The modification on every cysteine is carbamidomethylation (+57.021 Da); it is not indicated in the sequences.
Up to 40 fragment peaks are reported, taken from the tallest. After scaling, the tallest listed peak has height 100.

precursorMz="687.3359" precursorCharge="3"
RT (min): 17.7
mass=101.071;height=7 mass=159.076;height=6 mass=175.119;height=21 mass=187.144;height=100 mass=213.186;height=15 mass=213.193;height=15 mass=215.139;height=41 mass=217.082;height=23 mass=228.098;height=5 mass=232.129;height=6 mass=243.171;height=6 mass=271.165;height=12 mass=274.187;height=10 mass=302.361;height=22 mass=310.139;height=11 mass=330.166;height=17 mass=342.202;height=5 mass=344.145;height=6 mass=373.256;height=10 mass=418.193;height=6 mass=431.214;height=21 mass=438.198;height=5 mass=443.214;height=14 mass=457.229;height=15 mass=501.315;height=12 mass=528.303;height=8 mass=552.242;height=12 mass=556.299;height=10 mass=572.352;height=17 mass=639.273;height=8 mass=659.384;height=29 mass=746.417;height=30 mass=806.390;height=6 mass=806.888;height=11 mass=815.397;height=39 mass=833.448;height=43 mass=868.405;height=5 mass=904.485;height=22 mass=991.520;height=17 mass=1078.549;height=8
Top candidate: TIDTPPDQNSSASSSAQVVR
Estimated confidence: 99%
Mods: none | Chemical formula: C83H138N26O35 | Mass error: +2.0 ppm | Matched intensity: 79% | Cleavages seen: 15 of 19 | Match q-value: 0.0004 | Stretches of unproven order: T1-I2, P5-Q8
Peaks accounted for:
| m/z | ion |
|---|---|
| 101.071 | immonium Q |
| 159.076 | internal-SA |
| 175.119 | y1 |
| 187.144 | a2 |
| 215.139 | b2 |
| 217.082 | internal-DT |
| 274.187 | y2 |
| 310.139 | internal-PPD |
| 330.166 | b3 |
| 373.256 | y3 |
| 431.214 | b4 |
| 438.198 | internal-PPDQ |
| 501.315 | y4 |
| 552.242 | internal-PPDQN |
| 572.352 | y5 |
| 639.273 | internal-PPDQNS |
| 659.384 | y6 |
| 746.417 | y7 |
| 806.390 | y16-H2O²⁺ |
| 806.888 | y16-NH3²⁺ |
| 815.397 | y16²⁺ |
| 833.448 | y8 |
| 868.405 | b8 |
| 904.485 | y9 |
| 991.520 | y10 |
| 1078.549 | y11 |

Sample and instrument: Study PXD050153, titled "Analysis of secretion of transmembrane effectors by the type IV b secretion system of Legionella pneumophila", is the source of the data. Origin (species): Legionella pneumophila. Protein cleavage by trypsin. Instrument = Q Exactive; fragmentation = HCD.